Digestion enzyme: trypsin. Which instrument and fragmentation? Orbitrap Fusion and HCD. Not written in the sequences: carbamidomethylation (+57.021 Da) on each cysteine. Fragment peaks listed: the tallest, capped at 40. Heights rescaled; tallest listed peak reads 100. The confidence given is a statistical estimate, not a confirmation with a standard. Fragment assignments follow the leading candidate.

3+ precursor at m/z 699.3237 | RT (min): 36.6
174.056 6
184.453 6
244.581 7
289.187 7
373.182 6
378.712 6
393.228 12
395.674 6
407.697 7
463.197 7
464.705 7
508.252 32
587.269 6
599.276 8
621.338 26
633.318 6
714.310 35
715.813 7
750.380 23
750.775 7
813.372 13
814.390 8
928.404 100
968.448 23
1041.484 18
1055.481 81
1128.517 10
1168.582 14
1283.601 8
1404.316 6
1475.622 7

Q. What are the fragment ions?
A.
928.40,b8
1055.48,y8
714.31,b6
508.25,y4
621.34,y5
968.45,y7
750.38,y6
1041.48,b9
813.37,b7
393.23,y3
1128.52,b10
1283.60,y10
599.28,b5
464.71,b8++
1475.62,b12
373.18,b3

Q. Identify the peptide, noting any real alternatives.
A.
* TRDPEDVDISW[Dioxidation]EIDAFR (90%)